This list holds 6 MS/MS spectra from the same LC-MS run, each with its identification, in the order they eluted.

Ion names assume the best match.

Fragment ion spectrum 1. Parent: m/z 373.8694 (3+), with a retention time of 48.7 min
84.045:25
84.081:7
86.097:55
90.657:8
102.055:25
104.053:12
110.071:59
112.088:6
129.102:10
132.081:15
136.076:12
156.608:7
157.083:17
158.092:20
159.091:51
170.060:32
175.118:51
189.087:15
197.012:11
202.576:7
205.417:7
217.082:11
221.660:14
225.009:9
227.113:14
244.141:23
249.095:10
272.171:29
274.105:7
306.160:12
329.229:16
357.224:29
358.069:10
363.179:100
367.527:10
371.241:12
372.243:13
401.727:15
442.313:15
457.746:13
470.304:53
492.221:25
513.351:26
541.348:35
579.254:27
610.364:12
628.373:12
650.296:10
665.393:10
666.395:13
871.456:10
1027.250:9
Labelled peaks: Imm-E-H2O 84.045; Imm-L/I 86.097; Imm-E 102.055; Imm-M 104.053; Imm-R-NH3 112.088; y1-NH3 158.092; y1 175.118; internal SE-CO 189.087; internal SE 217.082; b2-NH3 227.113; b2 244.141; internal SEG 274.105; y2 306.160; a3 329.229; b3 357.224; y3 363.179; a4 442.313; b4 470.304; y4 492.221; a5 513.351; b5 541.348; y5 579.254; b6-H2O 610.364; b6 628.373; y6 650.296
Assignment: SRLLASEGMR [0.99]
Error: -0.2 ppm
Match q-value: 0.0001

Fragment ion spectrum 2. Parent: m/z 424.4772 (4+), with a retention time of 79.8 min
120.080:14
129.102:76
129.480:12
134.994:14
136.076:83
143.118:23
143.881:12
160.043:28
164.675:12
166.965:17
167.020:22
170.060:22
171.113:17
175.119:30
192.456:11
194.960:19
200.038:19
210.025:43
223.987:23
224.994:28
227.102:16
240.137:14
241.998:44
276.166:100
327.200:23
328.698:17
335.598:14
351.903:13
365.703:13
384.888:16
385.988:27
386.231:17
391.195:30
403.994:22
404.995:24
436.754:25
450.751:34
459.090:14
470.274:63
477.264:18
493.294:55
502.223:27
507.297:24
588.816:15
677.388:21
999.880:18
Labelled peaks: Imm-F 120.080; Imm-Y 136.076; y1 175.119; y2 276.166; b5-H2O++ 328.698; b6++ 386.231; y3 391.195; b7++ 450.751; y4-NH3 502.223; b8++ 507.297; b9++ 588.816
Assignment: LREKFPELYQDTR [0.99]
Error: +0.5 ppm
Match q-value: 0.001

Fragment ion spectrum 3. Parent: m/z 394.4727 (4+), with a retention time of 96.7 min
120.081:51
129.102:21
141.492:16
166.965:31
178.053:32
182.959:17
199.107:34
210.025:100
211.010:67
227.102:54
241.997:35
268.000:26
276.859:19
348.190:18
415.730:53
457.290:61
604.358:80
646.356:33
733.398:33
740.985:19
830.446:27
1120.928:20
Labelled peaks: Imm-F 120.081; y7++ 415.730; y4 457.290; y5 604.358; b6 646.356; y6 733.398; y7 830.446
Assignment: AKDIFAVPEFPGKR [0.90]
Error: +0.0 ppm
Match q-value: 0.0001

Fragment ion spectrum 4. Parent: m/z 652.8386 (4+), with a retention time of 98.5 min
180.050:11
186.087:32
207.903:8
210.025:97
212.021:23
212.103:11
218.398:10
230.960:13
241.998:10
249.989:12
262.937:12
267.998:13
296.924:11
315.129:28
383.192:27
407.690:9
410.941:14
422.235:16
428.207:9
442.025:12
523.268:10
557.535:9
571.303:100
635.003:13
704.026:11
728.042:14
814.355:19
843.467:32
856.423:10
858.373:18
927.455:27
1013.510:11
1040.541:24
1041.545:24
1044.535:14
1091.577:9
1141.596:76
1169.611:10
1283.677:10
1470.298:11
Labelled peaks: b2 186.087; internal PGG 212.103; b3 315.129; y7++ 422.235; b4 428.207; y11++ 571.303; y19+++ 704.026; y7 843.467; y10 1044.535; y11 1141.596
Assignment: ANELAEDNRLDILPGGSPNSLREK [0.90]
Error: +0.0 ppm
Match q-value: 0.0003

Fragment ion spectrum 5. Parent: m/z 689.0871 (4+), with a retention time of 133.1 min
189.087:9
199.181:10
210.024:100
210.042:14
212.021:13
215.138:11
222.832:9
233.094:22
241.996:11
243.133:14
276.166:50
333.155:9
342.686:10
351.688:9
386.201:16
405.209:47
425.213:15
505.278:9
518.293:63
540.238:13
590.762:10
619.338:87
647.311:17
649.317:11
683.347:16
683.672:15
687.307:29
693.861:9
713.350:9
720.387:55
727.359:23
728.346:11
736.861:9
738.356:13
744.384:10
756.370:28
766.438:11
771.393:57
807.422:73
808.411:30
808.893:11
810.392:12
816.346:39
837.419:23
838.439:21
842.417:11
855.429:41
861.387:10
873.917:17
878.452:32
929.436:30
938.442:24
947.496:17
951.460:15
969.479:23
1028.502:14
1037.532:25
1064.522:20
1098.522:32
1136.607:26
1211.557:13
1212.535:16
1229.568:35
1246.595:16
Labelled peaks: internal ST 189.087; internal TL 215.138; a2 233.094; internal EL 243.133; y2 276.166; internal NFA 333.155; y6-H2O++ 351.688; y3 405.209; y4 518.293; y5 619.338; y6 720.387; b12-H2O++ 727.359; b6-H2O 738.356; b6 756.370; y7 807.422; b7-H2O 837.419; b7 855.429; b15++ 873.917; y8 878.452; b16-H2O++ 929.436; b16++ 938.442; b8-H2O 951.460; b8 969.479; y10 1064.522; b9 1098.522; b10-H2O 1211.557; b10-NH3 1212.535; b10 1229.568
Assignment: EMPRELVNEMKNFAGEASTTLETR [0.99]
Error: +1.2 ppm
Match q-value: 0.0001

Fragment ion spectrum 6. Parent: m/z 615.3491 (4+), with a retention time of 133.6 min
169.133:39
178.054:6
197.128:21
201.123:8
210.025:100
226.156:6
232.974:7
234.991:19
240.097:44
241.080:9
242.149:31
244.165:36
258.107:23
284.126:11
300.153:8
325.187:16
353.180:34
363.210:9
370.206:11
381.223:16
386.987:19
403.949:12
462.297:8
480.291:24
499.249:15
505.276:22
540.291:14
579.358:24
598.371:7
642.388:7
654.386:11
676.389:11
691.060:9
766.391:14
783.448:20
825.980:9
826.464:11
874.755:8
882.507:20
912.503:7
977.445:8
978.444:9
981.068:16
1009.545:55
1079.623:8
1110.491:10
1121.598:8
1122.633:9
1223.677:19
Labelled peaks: internal PV-CO 169.133; internal PV 197.128; y2-H2O 226.156; b2-H2O 240.097; b2-NH3 241.080; internal QL 242.149; y2 244.165; b2 258.107; internal PEG 284.126; internal LDA 300.153; internal QPV 325.187; b3-H2O 353.180; internal QLQ 370.206; y3 381.223; y4 480.291; b4 499.249; y9++ 505.276; y5 579.358; y12++ 676.389; y7 783.448; y15++ 825.980; y16++ 882.507; y8 912.503; y9 1009.545; y10 1122.633; y11 1223.677
Assignment: EQLQPVLDALKTLPEGFVVHPK [0.99]
Error: +1.7 ppm
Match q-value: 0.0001

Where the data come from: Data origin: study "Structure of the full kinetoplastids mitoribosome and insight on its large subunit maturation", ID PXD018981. The study covers Leishmania tarentolae and Trypanosoma cruzi cruzi. Peptides were generated by digestion with trypsin. MS used: Q Exactive.